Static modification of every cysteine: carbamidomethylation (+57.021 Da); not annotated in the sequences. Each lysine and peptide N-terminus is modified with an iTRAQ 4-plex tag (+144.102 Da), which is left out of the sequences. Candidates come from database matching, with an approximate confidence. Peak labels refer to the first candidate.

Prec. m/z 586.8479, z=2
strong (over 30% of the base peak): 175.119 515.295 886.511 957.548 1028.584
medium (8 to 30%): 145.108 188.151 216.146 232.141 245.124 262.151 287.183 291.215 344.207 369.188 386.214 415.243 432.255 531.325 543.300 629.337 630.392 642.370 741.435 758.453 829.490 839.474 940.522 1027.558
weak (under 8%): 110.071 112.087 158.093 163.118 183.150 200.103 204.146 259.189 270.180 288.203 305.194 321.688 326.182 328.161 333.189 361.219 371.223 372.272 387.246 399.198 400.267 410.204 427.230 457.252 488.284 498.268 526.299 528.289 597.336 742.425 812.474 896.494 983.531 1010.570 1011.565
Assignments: 175.119 [y1] | 262.151 [y2] | 361.219 [y3] | 432.255 [y4] | 531.325 [y5] | 630.392 [y6] | 758.453 [y7] | 829.490 [y8] | 886.511 [y9] | 957.548 [y10] | 216.146 [b1] | 287.183 [b2] | 344.207 [b3] | 415.243 [b4] | 543.300 [b5] | 642.370 [b6] | 741.435 [b7] | 812.474 [b8] | 158.093 [y1-NH3] | 245.124 [y2-NH3] | 940.522 [y10-NH3] | 188.151 [a1] | 259.189 [a2] | 387.246 [a4] | 200.103 [int. AQ] | 270.180 [int. VVA] | 328.161 [int. AGAQ] | 112.087 [Imm-R-NH3] | 145.108 [whole tag]
Candidate: AAGAQVVAVSR
Confidence: firm, 99%
Modified residues: only the fixed ones | Calculated monoisotopic mass: 1171.6795 Da | Precursor error: +1.5 ppm | Explained intensity: 54% | Cleavages seen: 10 of 10 | Source protein: L-xylulose reductase (Dcxr, Q91X52) | Organism: Mus musculus | Observed mass: 1171.681 Da | Order taken from the database: none

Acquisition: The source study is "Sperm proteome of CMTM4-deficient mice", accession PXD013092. Species: Mus musculus. Protease: trypsin. Run on Q Exactive.